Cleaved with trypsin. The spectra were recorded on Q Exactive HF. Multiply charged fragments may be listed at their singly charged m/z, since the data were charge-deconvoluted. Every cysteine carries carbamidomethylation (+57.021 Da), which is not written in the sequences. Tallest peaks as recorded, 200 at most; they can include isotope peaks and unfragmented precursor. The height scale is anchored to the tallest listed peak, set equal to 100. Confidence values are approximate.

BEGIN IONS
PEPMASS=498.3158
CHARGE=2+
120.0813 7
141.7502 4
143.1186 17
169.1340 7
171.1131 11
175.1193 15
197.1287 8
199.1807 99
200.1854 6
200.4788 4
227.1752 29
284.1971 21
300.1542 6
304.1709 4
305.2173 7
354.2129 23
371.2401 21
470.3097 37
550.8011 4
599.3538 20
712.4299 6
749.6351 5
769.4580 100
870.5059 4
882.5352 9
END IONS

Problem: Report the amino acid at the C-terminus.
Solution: Arginine, R.

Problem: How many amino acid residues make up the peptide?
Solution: It has 9 residues.

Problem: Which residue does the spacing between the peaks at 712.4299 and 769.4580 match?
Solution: Peak-to-peak difference 57.0281; matches glycine (G), residue mass 57.0215.

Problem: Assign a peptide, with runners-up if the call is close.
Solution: LLGLEVPVR (confidence 0.99)

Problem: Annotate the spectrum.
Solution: 175.1193 -> y1, 371.2401 -> y3, 470.3097 -> y4, 599.3538 -> y5, 712.4299 -> y6, 769.4580 -> y7, 882.5352 -> y8, 227.1752 -> b2, 284.1971 -> b3, 354.2129 -> y3-NH3, 199.1807 -> a2, 143.1186 -> internal LG-CO, 169.1340 -> internal VP-CO, 171.1131 -> internal LG, 197.1287 -> internal VP, 300.1542 -> internal GLE, 200.1854 -> a2 isotope

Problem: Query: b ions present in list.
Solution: b2 and b3.

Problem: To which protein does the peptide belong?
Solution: NADH-quinone oxidoreductase subunit D (nuoD, Q0KCS7), residues 85 to 93.

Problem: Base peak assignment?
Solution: m/z 769.4580 is assigned as y7, that is, the last 7 residues (GLEVPVR), charge 1+.